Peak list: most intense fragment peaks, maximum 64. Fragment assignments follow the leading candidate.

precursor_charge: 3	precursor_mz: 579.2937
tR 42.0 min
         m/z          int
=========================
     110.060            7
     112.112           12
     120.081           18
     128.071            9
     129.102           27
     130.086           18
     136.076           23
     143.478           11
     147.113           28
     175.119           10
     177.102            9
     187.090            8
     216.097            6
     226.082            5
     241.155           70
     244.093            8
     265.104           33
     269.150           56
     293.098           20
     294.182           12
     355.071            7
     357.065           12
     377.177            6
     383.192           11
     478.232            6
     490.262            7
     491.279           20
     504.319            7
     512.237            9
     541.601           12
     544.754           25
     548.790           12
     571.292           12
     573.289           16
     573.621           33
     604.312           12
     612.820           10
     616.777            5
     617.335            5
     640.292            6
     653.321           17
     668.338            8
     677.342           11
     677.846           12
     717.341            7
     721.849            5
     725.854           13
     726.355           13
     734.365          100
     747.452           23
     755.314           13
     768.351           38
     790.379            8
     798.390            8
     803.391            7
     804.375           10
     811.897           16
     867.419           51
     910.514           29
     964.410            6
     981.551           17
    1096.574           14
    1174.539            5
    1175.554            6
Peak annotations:
| m/z | ion |
|---|---|
| 734.365 | y12(2+) |
| 241.155 | a2 |
| 269.150 | b2 |
| 573.621 | p-17(3+) |
| 910.514 | y7 |
| 147.113 | y1 |
| 129.102 | y1-18 |
| 136.076 | imm Y |
| 747.452 | y6 |
| 491.279 | y8(2+) |
| 120.081 | imm F |
| 130.086 | y1-17 |
| 981.551 | y8 |
| 573.289 | p-18(3+) |
| 1096.574 | y9 |
| 726.355 | y12-17(2+) M+1 |
| 755.314 | b6 |
| 725.854 | y12-17(2+) |
| 677.846 | y11(2+) M+1 |
| 604.312 | y10-17(2+) |
| 112.112 | a1 |
| 294.182 | y2 |
| 548.790 | y9(2+) |
| 383.192 | b3 |
| 677.342 | y11(2+) |
| 612.820 | y10(2+) |
| 512.237 | b4 |
| 244.093 | int. EN |
| 668.338 | y11-18(2+) |
| 790.379 | y13-17(2+) |
| 504.319 | y4 |
| 216.097 | int. EN-28 |
| 640.292 | b5 |
| 616.777 | b10(2+) |
| 226.082 | int. EN-18 |
| 721.849 | b12(2+) |
Potential peptides:
1) (+26)-LENEQDAYSRPLFK - uncertain

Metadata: The sample was taken from Caenorhabditis elegans. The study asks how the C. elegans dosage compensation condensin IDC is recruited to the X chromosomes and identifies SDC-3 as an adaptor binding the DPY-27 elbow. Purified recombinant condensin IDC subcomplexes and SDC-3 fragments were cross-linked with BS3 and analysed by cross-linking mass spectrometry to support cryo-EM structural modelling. Conditions of this sample: treatment: BS3 cross-linking; dose: 0.5 mM BS3; extract: in-gel trypsin digest of cross-linked bands. The enzyme used for digestion was trypsin. MS used: Orbitrap Ascend.